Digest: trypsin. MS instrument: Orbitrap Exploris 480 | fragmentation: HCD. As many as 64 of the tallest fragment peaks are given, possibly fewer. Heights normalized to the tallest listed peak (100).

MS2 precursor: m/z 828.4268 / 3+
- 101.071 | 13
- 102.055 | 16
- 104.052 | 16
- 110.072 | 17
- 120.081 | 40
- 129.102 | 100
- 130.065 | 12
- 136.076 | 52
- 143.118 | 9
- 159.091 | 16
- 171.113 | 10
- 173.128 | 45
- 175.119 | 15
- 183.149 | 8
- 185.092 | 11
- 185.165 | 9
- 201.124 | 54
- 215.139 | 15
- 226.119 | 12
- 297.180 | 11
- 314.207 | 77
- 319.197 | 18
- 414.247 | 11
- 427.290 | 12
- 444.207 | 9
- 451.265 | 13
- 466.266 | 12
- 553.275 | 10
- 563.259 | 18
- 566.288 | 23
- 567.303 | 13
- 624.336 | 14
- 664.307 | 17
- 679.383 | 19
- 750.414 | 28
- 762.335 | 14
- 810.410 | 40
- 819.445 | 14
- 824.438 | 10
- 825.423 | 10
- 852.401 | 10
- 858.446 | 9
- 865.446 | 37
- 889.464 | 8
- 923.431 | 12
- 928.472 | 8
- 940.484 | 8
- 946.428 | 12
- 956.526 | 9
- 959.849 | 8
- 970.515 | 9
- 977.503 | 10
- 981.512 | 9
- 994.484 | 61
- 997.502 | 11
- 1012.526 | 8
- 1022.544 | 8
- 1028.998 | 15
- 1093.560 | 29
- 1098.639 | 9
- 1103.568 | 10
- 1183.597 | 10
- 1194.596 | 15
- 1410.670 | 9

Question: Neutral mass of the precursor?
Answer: Mass (neutral) 2482.259 Da, computed as (m/z − 1.00728) × 3.

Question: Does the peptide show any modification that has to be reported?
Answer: Modifications to report: none.

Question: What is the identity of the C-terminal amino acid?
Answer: R = arginine.

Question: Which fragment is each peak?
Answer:
ion	m/z
y1 +R	175.119
y3 +YL	451.265
y4 +D	566.288
y5 +I	679.383
y6 +A	750.414
y7 +D	865.446
y8 +E	994.484
y9 +V	1093.560
y10 +T	1194.596
y12 +DT	1410.670
y18²⁺	1028.998
b2 +SI	201.124
b3 +I	314.207
b4 +I	427.290
a2	173.128
internal PS	185.092
imm. E	102.055
imm. F	120.081
imm. Y	136.076

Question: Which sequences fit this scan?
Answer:
* SIIIPSVSFEDTTVEDAIDYLR (near certain, 99%)

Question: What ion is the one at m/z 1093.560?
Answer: The identity of the m/z 1093.560 peak is y9: the last 9 residues (VEDAIDYLR), charge 1+.